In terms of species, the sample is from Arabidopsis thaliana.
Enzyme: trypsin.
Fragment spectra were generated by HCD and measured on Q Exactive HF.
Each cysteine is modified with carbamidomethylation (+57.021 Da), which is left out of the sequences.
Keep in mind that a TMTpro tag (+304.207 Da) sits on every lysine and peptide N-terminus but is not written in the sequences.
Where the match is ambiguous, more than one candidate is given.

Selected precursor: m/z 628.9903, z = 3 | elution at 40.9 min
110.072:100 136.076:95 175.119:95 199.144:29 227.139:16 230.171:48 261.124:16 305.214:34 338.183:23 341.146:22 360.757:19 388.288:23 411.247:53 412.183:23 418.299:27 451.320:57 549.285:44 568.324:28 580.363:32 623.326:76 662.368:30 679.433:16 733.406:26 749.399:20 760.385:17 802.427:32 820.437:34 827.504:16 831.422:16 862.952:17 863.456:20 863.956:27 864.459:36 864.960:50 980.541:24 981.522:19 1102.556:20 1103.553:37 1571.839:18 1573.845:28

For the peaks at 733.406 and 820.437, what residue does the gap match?
Taking the difference yields 87.031, in agreement with serine (S), residue mass 87.032.

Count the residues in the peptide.
The peptide has 14 residues.

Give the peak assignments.
110.072 [immonium H], 175.119 [y1], 136.076 [immonium Y], 623.326 [y5], 411.247 [y3], 549.285 [b2], 305.214 [intact tag], 820.437 [b5], 802.427 [b5-H2O], 662.368 [b3], 733.406 [b4], 760.385 [y6], 831.422 [y7]

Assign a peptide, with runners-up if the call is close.
EDLASYAAHPDHVR [99%]

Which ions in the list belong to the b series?
b2, b3, b4 and b5.

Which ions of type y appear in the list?
y1, y3, y5, y6 and y7.

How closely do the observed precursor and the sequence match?
The expected m/z is 628.9890, making the error +2.1 ppm.

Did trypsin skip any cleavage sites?
There are none.